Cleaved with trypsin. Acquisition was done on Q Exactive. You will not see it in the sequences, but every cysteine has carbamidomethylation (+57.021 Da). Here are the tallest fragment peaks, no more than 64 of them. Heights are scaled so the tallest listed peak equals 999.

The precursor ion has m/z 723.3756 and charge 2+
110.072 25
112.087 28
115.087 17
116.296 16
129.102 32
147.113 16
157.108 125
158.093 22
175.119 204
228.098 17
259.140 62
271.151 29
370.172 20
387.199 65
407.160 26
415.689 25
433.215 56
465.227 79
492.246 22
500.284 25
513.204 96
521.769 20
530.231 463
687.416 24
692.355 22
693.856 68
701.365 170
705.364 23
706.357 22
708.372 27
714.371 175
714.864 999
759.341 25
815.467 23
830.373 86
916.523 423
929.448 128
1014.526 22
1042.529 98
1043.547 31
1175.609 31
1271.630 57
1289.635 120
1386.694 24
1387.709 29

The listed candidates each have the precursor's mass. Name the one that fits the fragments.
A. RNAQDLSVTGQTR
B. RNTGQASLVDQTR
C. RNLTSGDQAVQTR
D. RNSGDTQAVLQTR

D

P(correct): 0.99
Assigned peaks: immonium R-NH3 (112.087), y1-H2O (157.108), y1-NH3 (158.093), y1 (175.119), y2-NH3 (259.140), b2 (271.151), y3-NH3 (387.199), b8 2+ (415.689), b9 2+ (465.227), y4-NH3 (500.284), b5-NH3 (513.204), b10 2+ (521.769), b5 (530.231), y6 (687.416), parent-H2O 2+ (714.371), parent-NH3 2+ (714.864), b7 (759.341), y7 (815.467), b8 (830.373), y8 (916.523), b9 (929.448), y9-NH3 (1014.526), b10 (1042.529), y11 (1175.609), b12 (1271.630), y12 (1289.635)